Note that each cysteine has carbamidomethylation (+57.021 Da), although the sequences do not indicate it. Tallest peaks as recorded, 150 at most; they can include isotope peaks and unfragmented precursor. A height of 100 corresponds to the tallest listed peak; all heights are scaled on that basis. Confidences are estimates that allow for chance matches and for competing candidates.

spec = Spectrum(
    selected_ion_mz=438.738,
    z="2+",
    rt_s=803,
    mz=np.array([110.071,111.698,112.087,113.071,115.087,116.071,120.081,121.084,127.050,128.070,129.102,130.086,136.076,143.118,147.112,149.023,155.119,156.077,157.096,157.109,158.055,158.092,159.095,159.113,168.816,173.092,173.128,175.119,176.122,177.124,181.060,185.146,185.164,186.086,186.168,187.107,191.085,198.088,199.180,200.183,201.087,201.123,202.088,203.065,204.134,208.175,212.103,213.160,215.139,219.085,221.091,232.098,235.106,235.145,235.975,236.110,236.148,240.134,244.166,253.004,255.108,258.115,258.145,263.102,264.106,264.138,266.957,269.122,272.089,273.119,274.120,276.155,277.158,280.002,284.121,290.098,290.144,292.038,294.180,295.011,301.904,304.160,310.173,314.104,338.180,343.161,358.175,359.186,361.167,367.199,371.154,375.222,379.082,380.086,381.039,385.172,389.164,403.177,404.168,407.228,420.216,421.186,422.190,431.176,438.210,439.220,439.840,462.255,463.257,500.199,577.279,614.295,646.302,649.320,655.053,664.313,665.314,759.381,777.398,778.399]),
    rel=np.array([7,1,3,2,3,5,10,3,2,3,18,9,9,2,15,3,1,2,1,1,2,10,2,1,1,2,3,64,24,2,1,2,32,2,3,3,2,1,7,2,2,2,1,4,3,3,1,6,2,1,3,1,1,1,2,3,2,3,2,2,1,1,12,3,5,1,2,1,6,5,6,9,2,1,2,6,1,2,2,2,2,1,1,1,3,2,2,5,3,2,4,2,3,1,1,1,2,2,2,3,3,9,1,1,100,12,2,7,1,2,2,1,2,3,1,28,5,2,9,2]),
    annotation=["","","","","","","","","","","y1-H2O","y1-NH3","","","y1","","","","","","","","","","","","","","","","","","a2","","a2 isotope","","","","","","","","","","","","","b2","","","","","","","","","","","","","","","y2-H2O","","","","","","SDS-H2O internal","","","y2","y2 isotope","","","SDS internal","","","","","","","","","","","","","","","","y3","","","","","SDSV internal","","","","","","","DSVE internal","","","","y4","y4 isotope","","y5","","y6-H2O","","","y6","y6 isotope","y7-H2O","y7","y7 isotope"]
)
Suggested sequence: VLSDSVEK
Estimated confidence: very high, 99%
Elemental formula: C37H65N9O15
Share of listed intensity explained: 29%
Neutral mass: 875.461 Da
Order not shown by the fragments: none

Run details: The proteins underwent trypsin digestion. The instrument was Q Exactive, and the fragmentation method was HCD.